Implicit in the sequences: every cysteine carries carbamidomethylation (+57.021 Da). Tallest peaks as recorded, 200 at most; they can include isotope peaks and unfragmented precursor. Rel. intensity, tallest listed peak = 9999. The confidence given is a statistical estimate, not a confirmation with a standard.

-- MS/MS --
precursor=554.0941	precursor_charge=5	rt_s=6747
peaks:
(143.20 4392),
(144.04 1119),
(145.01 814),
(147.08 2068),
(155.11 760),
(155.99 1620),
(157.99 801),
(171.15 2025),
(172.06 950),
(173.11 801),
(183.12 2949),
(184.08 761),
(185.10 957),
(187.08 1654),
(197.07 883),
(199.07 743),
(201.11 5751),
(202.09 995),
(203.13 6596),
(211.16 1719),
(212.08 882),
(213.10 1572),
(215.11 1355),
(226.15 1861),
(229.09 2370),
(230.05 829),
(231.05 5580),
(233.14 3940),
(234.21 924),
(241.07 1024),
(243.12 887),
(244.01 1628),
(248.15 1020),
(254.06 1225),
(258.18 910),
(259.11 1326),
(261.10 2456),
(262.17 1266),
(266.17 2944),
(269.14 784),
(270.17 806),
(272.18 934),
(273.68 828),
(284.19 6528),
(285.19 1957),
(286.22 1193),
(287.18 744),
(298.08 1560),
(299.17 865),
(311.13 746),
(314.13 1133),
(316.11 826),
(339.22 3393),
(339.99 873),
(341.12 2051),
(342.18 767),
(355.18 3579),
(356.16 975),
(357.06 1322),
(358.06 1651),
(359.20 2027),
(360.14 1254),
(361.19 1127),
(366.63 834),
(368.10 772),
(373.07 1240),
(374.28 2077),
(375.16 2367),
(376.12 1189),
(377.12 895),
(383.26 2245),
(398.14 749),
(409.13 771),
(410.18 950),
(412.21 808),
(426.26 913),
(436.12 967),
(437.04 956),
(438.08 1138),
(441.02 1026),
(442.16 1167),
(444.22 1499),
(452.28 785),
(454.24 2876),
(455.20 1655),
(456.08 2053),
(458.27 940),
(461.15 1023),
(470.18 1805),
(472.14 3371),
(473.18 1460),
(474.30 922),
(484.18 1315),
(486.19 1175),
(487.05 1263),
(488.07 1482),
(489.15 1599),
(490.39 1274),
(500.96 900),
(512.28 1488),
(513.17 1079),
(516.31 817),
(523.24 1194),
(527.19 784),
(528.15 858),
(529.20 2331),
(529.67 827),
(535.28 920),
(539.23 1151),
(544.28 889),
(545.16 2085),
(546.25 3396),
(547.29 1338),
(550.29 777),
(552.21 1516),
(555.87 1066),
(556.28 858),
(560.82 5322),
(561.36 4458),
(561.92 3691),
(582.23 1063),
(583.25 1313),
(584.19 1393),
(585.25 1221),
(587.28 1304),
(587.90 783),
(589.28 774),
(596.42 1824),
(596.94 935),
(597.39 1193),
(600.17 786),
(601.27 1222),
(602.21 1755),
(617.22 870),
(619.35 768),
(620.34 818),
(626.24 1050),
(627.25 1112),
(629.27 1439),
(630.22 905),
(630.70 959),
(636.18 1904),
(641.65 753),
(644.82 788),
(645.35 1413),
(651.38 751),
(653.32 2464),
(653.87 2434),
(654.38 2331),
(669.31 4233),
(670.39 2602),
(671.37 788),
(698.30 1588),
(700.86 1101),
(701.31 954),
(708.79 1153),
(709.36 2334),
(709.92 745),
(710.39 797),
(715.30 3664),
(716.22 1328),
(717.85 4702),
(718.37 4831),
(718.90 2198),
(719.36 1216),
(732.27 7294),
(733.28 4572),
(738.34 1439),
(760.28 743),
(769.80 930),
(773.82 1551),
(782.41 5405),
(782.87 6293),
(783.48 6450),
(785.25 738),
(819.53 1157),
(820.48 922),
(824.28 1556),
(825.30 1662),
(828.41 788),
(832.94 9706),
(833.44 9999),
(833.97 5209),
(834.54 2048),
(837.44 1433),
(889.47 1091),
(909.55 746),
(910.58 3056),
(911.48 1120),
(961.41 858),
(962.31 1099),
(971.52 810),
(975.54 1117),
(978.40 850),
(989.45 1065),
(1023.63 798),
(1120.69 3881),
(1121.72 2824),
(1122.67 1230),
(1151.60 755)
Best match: IFNNGADLSGITEENAPLKLSQAVHK (confidence 0.99)
Mods: none
Chemical formula: C121H196N34O40
Precursor error: -0.2 ppm
Explained intensity: 29%
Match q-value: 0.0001
Order not fixed by the main ion series: I1-F2, L8-G10, E14-A16
Fragment assignments:
ion	m/z
y1	147.08
a2	233.14
b2-H2O	243.12
b2	261.10
y2-H2O	266.17
y2	284.19
b3	375.16
y3	383.26
y4	454.24
b4	489.15
b5-NH3	529.20
b5	546.25
b5 isotope	547.29
y10++	560.82
y5	582.23
a6	589.28
b6-NH3	600.17
b6	617.22
y6-H2O	651.38
y6	669.31
b7-NH3	715.30
b7-NH3 isotope	716.22
y13++	718.37
b7	732.27
y7	782.41
y14++	782.87
b8-NH3	828.41
y15++	833.44
y16++	889.47
y8	910.58
y8 isotope	911.48
b10	989.45
y9	1023.63
y10	1120.69
y10 isotope	1121.72

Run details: Origin (species): Mus musculus. Peptides were produced with trypsin as the protease. Fragment masses are of low resolution, good to about 0.5 m/z.